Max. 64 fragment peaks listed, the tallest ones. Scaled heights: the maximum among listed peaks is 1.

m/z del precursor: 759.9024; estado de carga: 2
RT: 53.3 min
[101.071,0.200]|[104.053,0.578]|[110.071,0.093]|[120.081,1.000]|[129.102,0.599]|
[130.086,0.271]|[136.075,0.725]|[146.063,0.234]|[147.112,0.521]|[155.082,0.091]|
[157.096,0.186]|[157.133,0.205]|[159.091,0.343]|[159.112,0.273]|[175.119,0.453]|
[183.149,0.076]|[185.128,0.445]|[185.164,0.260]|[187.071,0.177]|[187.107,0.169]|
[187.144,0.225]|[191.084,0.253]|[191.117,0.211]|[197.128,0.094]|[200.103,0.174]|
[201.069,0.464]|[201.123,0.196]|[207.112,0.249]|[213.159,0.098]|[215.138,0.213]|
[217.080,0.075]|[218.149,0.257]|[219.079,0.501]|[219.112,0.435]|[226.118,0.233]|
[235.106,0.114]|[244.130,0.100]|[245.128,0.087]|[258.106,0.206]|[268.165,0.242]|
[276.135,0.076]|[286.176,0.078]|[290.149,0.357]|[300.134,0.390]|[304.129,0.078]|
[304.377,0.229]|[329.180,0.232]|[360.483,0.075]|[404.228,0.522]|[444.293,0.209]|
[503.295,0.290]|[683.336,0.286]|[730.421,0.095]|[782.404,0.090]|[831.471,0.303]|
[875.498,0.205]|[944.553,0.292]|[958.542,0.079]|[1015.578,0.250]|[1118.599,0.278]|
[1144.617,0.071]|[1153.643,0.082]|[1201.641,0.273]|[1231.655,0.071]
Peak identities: 147.112 = y1 +K, 218.149 = y2 +A, 404.228 = y3 +W, 503.295 = y4 +V, 730.421 = y6 +NI, 831.471 = y7 +T, 944.553 = y8 +L, 1015.578 = y9 +A, 1144.617 = y10 +E, 1201.641 = y11 +G, 219.079 = b2 +MS, 129.102 = y1-H2O, 130.086 = y1-NH3, 201.123 = y2-NH3, 201.069 = b2-H2O, 300.134 = b3-H2O, 191.084 = a2, 290.149 = a3, 226.118 = internal-SVG-H2O, 244.130 = internal-SVG, 258.106 = internal-GEA, 268.165 = internal-ALT-H2O, 286.176 = internal-ALT, 329.180 = internal-LTN, 104.053 = imm M, 159.091 = imm W
Peptide call: MSVGEALTNIVWAK (prob. 99%)
Chemical formula: C68H111N17O20S | Precursor mass error: -0.6 ppm | Explained intensity: 49% | Bond coverage: 11 of 13

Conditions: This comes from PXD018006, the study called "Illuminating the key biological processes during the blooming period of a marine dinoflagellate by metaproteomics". The sample derives from Prorocentrum donghaiense. Experimental condition: material: cells (field phytoplankton); setting: coastal sea, dinoflagellate bloom area; extract: tryptic peptides, high-pH reversed-phase fraction. The peptides come from proteins digested with trypsin. Instrument and fragmentation method: Q Exactive HF, HCD.